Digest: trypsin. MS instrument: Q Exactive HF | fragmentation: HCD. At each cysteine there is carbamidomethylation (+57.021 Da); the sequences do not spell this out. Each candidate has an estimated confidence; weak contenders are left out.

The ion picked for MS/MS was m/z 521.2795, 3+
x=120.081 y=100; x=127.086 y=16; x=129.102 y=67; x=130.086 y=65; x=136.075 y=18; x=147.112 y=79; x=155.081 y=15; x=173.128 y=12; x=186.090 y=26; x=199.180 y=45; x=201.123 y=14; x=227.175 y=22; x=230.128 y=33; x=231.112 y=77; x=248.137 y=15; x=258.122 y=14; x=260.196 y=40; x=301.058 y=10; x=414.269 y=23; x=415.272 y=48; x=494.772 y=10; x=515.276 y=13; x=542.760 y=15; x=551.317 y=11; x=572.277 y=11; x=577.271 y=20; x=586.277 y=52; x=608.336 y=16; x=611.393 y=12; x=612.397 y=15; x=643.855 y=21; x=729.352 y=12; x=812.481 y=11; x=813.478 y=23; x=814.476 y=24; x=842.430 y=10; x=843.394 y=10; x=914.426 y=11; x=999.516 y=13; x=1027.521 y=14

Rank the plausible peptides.
QFANLNREESILK
ID confidence: 99%

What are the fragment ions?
{"y1": 147.112, "y2": 260.196, "y8^2": 494.772, "y9^2": 551.317, "y10^2": 608.336, "y11^2": 643.855, "y1-H2O": 129.102, "y1-NH3": 130.086, "b2-H2O": 258.122, "b9-H2O^2": 542.760, "b10-H2O^2": 586.277, "a2": 248.137, "prec-H2O^3": 515.276, "internal SI-CO": 173.128, "internal IL-CO": 199.180, "internal SI": 201.123, "internal IL": 227.175, "imm. F": 120.081}

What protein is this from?
Focal adhesion kinase 1 (Ptk2, P34152), residues 230 to 242.

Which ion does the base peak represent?
Ion: imm. F. m/z: 120.081. Corresponds to the immonium ion of phenylalanine.

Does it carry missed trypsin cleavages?
The number of missed sites is 1: after R7.